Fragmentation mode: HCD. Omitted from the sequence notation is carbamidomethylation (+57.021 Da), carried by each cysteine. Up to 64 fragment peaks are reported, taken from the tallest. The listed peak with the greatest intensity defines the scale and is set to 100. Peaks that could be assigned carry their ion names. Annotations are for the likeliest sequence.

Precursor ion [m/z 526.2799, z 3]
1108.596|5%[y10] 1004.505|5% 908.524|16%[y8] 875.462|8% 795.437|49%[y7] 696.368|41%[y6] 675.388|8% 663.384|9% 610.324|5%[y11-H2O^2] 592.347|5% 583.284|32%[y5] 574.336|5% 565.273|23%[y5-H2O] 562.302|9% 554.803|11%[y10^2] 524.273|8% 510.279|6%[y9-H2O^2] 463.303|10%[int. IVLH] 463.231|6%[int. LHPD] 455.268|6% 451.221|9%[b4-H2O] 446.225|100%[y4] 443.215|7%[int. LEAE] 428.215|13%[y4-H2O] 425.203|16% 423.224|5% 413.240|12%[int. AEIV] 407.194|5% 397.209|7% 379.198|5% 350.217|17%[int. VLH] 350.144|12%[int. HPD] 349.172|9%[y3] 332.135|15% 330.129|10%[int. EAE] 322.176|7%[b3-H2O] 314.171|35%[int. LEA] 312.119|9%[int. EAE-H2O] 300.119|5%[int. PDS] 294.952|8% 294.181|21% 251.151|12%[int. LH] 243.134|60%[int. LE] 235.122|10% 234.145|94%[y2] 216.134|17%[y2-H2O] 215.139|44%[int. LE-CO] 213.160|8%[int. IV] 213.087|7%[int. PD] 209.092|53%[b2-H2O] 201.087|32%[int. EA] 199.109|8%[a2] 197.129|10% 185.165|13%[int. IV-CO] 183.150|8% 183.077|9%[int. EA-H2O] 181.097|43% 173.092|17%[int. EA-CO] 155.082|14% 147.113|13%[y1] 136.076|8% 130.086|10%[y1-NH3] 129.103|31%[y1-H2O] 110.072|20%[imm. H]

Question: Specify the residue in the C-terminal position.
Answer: K, lysine.

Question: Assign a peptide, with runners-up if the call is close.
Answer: EPLEAEIVLHPDSK (high, 99%)

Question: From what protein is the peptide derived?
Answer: Gamma-aminobutyric acid receptor subunit alpha-6 (GABRA6, Q16445), residues 354 to 367.